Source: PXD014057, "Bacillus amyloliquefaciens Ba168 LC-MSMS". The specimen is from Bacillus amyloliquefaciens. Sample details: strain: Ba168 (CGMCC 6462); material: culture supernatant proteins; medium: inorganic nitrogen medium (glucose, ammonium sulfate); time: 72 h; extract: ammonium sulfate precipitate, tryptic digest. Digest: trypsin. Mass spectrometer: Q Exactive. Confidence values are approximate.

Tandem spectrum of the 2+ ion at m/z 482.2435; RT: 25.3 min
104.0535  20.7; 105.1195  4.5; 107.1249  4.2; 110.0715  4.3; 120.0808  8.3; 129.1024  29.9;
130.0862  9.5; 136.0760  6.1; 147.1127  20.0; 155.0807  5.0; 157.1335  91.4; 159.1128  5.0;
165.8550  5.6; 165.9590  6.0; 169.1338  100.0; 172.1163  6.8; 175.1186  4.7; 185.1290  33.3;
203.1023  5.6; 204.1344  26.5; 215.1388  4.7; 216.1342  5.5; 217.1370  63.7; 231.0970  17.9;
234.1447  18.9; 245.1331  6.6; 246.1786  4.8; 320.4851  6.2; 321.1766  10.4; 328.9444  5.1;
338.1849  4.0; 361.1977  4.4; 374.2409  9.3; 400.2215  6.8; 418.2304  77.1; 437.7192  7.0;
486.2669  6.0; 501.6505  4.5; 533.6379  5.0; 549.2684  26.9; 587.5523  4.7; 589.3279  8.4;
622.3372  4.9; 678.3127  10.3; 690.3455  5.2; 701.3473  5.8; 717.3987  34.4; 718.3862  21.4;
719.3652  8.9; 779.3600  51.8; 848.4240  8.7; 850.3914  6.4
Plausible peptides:
1. ALTEMPSSK (99%)
PTMs: none | Calculated monoisotopic mass: 962.4743 Da | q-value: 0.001 | Neutral mass: 962.472 Da | Peptide ends: one end was not made by the enzyme | Order not shown by the fragments: A1-L2
Assigned peaks: 104.0535 = Imm-M; 129.1024 = y1-18; 130.0862 = y1-17; 147.1127 = y1; 157.1335 = a2; 185.1290 = b2; 203.1023 = internal-TE-28; 215.1388 = internal-LT; 216.1342 = y2-18; 231.0970 = internal-TE; 234.1447 = y2; 321.1766 = y3; 400.2215 = y4-18; 418.2304 = y4; 437.7192 = y8-18^2; 549.2684 = y5; 678.3127 = y6; 779.3600 = y7